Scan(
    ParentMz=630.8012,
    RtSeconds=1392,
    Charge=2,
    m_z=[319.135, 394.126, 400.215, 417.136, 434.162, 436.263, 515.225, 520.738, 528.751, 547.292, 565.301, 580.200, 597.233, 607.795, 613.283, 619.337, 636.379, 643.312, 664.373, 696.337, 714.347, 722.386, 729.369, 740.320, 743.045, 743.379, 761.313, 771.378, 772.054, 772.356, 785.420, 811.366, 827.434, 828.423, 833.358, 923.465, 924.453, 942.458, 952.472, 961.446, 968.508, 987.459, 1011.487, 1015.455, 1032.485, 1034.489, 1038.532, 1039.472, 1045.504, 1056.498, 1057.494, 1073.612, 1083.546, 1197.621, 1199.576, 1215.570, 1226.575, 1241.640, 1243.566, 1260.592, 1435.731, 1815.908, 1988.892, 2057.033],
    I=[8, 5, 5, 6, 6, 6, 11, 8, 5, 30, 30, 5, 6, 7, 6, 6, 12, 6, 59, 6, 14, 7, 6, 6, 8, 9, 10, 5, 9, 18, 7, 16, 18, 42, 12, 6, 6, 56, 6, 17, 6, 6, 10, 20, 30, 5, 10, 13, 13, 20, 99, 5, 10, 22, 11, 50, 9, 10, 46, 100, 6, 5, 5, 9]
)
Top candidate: DIAKHVYDNW (confidence 99%)
Formula: C58H81N15O17
Calculated monoisotopic mass: 1259.5935 Da
Explained intensity: 46%
Backbone bonds with an ion: 8 of 9
Source protein: Ubiquitin-like protein 3 (UBL3, O95164)
Residues: 34-43
Taxon: Homo sapiens
Precursor neutral mass: 1259.588 Da
Peaks accounted for: y2 319.135 | y3-NH3 417.136 | y3 434.162 | int(AKHV) 436.263 | int(HVYD) 515.225 | b9²⁺ 528.751 | b5-H2O 547.292 | b5 565.301 | y4-NH3 580.200 | y4 597.233 | a6 636.379 | b6 664.373 | b7 827.434 | y6 833.358 | b8-H2O 924.453 | b8 942.458 | y7 961.446 | y8-NH3 1015.455 | y8 1032.485 | b9-NH3 1039.472 | b9 1056.498 | precursor 1260.592

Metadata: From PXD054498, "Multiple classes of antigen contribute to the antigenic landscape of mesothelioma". Species of origin: Homo sapiens. Experimental condition: material: pleural effusion cells; clinical group: epithelioid malignant pleural mesothelioma; extract: HLA class I peptides (W6/32 immunoprecipitation). Enzyme field: none; sample not digested. The spectra were recorded on Bruker Daltonics timsTOF series.